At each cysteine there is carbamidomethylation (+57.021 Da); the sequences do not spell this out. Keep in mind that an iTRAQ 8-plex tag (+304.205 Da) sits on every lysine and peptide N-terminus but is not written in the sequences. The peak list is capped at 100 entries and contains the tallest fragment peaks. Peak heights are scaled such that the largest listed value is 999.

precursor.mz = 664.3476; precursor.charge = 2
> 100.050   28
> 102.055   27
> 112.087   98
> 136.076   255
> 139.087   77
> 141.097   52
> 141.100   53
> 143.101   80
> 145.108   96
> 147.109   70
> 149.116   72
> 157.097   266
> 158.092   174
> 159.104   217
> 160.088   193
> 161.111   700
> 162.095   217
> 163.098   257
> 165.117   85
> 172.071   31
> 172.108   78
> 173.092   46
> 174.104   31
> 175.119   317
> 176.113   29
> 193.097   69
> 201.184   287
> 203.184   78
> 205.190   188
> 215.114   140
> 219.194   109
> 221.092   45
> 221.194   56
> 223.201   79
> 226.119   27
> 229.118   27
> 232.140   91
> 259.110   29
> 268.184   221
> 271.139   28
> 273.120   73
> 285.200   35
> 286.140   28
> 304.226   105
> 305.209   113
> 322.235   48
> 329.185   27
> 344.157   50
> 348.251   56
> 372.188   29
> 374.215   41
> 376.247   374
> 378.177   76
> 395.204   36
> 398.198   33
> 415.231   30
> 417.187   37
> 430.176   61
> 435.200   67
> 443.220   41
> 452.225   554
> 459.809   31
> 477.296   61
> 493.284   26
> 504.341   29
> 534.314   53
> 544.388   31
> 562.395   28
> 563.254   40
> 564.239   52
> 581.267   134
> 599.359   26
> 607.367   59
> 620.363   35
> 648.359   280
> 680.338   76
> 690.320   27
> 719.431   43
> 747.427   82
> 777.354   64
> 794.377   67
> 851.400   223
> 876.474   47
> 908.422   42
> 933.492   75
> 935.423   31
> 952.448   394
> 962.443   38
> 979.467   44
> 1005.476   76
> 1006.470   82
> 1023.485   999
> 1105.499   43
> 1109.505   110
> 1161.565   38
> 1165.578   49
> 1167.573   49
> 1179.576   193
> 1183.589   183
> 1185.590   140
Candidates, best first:
#1 ATGNVEGYGR, 99%
Precursor error: -2.1 ppm
Backbone bonds with an ion: 9 of 9
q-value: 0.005
Protein: Uncharacterized protein (PTTT1_LOCUS19056, A0A8J9X426)
Protein positions: 32-41
Species: Phaeodactylum tricornutum
Precursor neutral mass: 1326.681 Da
Specificity: one end was not made by the enzyme
Labelled peaks: 102.06 is E immonium, 112.09 is R-NH3 immonium, 136.08 is Y immonium, 158.09 is y1-NH3, 175.12 is y1, 215.11 is y2-NH3, 232.14 is y2, 271.14 is internal-GNV, 273.12 is internal-TGN, 286.14 is internal-VEG, 348.25 is a1, 372.19 is internal-TGNV, 376.25 is b1, 378.18 is y3-NH3, 395.20 is y3, 435.20 is y4-NH3, 452.23 is y4, 477.30 is b2, 534.31 is b3, 563.25 is y5-H2O, 564.24 is y5-NH3, 581.27 is y5, 620.36 is a4, 648.36 is b4, 680.34 is y6, 719.43 is a5, 747.43 is b5, 777.35 is y7-NH3, 794.38 is y7, 851.40 is y8, 876.47 is b6, 933.49 is b7, 935.42 is y9-NH3, 952.45 is y9

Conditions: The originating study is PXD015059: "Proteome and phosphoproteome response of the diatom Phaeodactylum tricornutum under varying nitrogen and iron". Species: Phaeodactylum tricornutum. Conditions of this sample: material: cells. For digestion, trypsin was used. Instrument: LTQ Orbitrap Velos.